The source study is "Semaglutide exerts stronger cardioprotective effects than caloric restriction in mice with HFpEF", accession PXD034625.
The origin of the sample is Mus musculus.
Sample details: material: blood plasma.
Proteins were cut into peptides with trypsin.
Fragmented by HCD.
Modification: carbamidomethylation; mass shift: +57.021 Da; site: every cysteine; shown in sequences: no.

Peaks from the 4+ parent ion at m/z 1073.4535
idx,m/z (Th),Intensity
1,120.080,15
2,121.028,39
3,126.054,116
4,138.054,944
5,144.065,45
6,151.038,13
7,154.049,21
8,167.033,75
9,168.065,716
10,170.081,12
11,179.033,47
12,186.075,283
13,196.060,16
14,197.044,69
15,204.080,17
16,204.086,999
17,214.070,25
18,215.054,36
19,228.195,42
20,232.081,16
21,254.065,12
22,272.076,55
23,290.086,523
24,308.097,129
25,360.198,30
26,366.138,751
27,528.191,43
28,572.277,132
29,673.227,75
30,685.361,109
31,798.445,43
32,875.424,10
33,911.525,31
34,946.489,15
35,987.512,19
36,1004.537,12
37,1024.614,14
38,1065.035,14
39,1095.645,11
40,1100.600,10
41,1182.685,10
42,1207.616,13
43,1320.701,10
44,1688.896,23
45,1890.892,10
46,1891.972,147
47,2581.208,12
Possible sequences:
1) YTGN[Glycan:HexNAc5Hex6NeuGc2]ASALLILPDQGR (90%)
Chemical formula: C172H280N28O97 | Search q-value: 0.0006 | Order not fixed by the main ion series: Y1-A5, P12-D13, Q14-R16
Peak annotations: 360.198 [y3], 572.277 [y5], 685.361 [y6], 798.445 [y7], 911.525 [y8], 1024.614 [y9], 1095.645 [y10], 1182.685 [y11], 1004.537 [b10], 987.512 [b10-NH3], 1100.600 [b11-NH3], 138.054 [ox HexNAc fragment], 144.065 [ox HexNAc fragment], 168.065 [ox HexNAc-2H2O], 186.075 [ox HexNAc-H2O], 204.086 [ox HexNAc], 290.086 [ox NeuGc-H2O], 308.097 [ox NeuGc], 366.138 [ox HexHexNAc], 528.191 [ox Hex2HexNAc], 946.489 [Y1(2+)], 1688.896 [Y0], 1891.972 [Y1], 2581.208 [Y5]